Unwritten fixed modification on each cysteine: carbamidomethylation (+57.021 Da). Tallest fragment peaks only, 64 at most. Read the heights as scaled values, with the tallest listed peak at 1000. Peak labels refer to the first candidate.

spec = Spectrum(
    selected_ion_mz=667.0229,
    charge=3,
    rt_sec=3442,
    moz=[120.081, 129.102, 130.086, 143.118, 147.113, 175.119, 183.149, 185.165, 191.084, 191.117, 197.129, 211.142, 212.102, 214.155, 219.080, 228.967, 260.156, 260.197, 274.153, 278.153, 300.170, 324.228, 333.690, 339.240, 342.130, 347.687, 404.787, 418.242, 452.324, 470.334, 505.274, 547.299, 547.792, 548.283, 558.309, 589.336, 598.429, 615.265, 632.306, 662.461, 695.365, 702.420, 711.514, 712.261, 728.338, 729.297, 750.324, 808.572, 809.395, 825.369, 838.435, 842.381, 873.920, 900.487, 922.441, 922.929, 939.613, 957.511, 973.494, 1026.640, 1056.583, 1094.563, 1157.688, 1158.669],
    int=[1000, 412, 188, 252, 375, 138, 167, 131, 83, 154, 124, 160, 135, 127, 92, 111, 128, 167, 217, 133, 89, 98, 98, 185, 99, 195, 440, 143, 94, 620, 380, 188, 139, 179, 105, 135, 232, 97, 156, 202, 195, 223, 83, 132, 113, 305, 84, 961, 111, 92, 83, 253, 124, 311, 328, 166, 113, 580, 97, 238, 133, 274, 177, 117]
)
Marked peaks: y1 +K at 147.113 | y2 +L at 260.197 | y4 +PL at 470.334 | y5 +K at 598.429 | y6 +I at 711.514 | y7 +P at 808.572 | y7^2+ at 404.787 | y8 +M at 939.613 | y9 +S at 1026.640 | y10 +M at 1157.688 | b2 +NP at 212.102 | b7 at 729.297 | b8 +I at 842.381 | y1-H2O at 129.102 | y1-NH3 at 130.086 | y4-H2O at 452.324 | int PLL at 324.228 | int PIK at 339.240 | int PIKPLL at 662.461
Potential peptides:
1) NPNCTAAIMSMPIKPLLK: 99%
Theoretical neutral mass: 1998.0464 Da; Matched intensity: 39%; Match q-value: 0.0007; Order not shown by the fragments: N1-P2, N3-A7, P15-L16
Another precursor seems to contribute: QIVSHFLPEDFNFHGPANISSGVR/4 at m/z 667.84, with y1 at 175.119 | y4 at 418.242 | y5 at 505.274 | y9 at 900.487 | y10 at 957.511

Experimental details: Experimental condition: organism: Metallosphaera javensis and Candidatus Micrarchaeota ARM-1; material: whole cells; treatment: co-culture with symbiont ARM-1. Digestion enzyme: trypsin. Fragmentation: HCD; instrument: Orbitrap Exploris 480.